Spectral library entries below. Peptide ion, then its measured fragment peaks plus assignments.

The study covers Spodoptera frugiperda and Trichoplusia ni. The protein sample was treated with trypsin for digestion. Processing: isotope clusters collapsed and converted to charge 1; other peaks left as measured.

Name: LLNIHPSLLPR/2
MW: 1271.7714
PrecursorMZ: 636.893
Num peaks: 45
120.081 23
129.102 6
130.087 3
136.076 15
138.128 6
139.084 2
139.177 2
147.113 7
147.391 4
147.412 16
153.744 2
175.118 4 y1
178.212 8
183.115 3
191.118 7
199.180 5 a2
219.113 15
219.150 3
224.331 3
227.176 11 b2
229.642 3
249.158 5
283.145 16
311.140 5
341.219 21 b3
348.157 14
466.198 3
551.293 15
563.368 11 a5
588.285 7
591.361 5 b5
650.362 14
682.424 100 y6
701.377 6
743.441 6
763.701 3
813.425 40
816.409 10
819.486 53 y7
926.510 12
932.573 6 y8
963.463 17
1046.623 6 y9
1055.554 17
1271.776 42
Probability correct: 99%

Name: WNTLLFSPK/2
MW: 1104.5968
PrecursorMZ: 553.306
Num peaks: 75
120.081 4 imm(F)
129.102 2 y1-H2O
130.065 5
132.081 7
133.086 2
143.118 2
147.113 2 y1
159.092 50 imm(W)
170.060 25
171.112 4
175.119 4
178.213 3
185.165 7
187.086 6
187.144 1
197.129 2
199.160 2
199.181 43
212.103 1
213.161 2
214.097 8
215.139 2
216.099 2
226.155 5 y2-H2O
227.176 47
244.166 33 y2
256.108 2
284.103 28 b2-NH3
301.129 8 b2
324.098 2
326.245 5
328.224 1 int. TLL
329.183 2 int. NTL
331.198 25 y3
340.129 1
341.124 2
359.172 2
368.126 1
379.211 6
384.171 1 b3-H2O
385.150 5 b3-NH3
399.263 1
402.179 2 b3
442.265 2 int. NTLL
451.261 1 y8-H2O²⁺
453.213 2
460.257 4 y4-H2O
470.243 8
470.750 1
478.266 17 y4
492.293 37
498.239 2 b4-NH3
583.339 1
589.317 1
591.353 27 y5
594.302 1
607.321 23
704.433 25 y6
708.367 34
761.400 1
779.406 72
787.476 4 y7-H2O
805.483 47 y7
827.409 1
860.458 3
860.466 3
878.474 100
901.513 6 y8-H2O
902.513 10
919.525 41 y8
941.487 1 b8-H2O
959.540 1
991.555 16
1070.559 21
1088.584 8
Probability correct: 99%